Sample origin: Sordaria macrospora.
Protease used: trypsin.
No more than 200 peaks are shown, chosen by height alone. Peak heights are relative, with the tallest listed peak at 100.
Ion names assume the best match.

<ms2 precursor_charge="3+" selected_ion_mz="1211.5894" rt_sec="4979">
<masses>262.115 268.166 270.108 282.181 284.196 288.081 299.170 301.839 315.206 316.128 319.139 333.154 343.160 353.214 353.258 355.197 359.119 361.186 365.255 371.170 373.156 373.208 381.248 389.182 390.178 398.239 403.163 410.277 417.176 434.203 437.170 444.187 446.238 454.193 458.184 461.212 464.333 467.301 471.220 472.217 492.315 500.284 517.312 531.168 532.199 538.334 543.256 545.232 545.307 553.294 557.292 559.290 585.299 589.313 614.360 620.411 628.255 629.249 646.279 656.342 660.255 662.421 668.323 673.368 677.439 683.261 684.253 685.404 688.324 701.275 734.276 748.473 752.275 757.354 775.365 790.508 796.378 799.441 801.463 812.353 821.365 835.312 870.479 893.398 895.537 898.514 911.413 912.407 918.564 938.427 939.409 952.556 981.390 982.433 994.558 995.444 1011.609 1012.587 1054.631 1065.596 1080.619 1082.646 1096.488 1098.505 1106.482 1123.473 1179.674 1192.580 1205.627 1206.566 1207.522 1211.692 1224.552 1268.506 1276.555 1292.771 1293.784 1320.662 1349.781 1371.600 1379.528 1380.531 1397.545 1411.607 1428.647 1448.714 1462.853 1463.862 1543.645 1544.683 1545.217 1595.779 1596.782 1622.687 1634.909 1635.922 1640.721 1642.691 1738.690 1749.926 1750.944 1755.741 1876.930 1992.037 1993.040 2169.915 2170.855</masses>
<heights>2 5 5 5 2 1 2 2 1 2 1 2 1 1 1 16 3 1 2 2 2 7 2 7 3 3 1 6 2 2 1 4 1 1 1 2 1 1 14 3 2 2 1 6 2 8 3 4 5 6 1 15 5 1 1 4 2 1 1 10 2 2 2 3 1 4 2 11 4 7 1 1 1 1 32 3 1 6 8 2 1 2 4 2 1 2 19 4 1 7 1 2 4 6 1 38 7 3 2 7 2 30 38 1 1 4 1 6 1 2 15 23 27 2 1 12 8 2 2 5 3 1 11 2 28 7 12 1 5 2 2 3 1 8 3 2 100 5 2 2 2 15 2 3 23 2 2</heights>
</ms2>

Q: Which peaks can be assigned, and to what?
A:
y3: 373.208
y4: 559.290
y5: 688.324
y6: 775.365
y7: 938.427
y8: 995.444
y9: 1096.488
y10: 1224.552
y11: 1371.600
y12: 1428.647
y13: 1543.645
y14: 1640.721
y15: 1755.741
y19: 2170.855
b3: 284.196
b4: 398.239
b5: 545.307
b7: 673.368
b8: 801.463
b9: 898.514
b10: 1011.609
b11: 1082.646
b12: 1179.674
b13: 1292.771
b14: 1349.781
b15: 1462.853
b17: 1634.909
b18: 1749.926
b20: 1993.040
y3-H2O: 355.197
y6-H2O: 757.354
y10-H2O: 1206.566
y10-NH3: 1207.522
y12-NH3: 1411.607
y14-H2O: 1622.687
y14-NH3++: 812.353
y15-NH3: 1738.690
b6-NH3: 585.299
b7-NH3: 656.342
b10-NH3: 994.558
b11-NH3: 1065.596
a5: 517.312
int PIG: 268.166
int PDG: 270.108
int PLA: 282.181
int GDD: 288.081
int LAN: 299.170
int EW: 316.128
int NFG: 319.139
int ANF: 333.154
int GLGD: 343.160
int DDQ: 359.119
int PIGL: 381.248
int ANFG: 390.178
int SEW: 403.163
int AKPL: 410.277
int PDGF: 417.176
int GFQT: 434.203
int LANF: 446.238
int PLAPI: 492.315
int SEWE: 532.199
int PDGFQ: 545.232
int PIGLGD: 553.294
int PDGFQT: 646.279
b13 iso1: 1293.784
b15 iso1: 1463.862
b17 iso1: 1635.922
b18 iso1: 1750.944

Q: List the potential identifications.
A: VLANFGAKPLAPIGLGDDQDPDGFQTGYSEWEPK
Confidence: 99%
Also possible: none in contention

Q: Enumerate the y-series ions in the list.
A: y3, y4, y5, y6, y7, y8, y9, y10, y11, y12, y13, y14, y15 and y19.

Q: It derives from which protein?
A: Sulfite reductase [NADPH] subunit beta (SMACR_07163, A0A8S8ZTY8), residues 914 to 947.

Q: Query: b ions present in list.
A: b3, b4, b5, b7, b8, b9, b10, b11, b12, b13, b14, b15, b17, b18 and b20.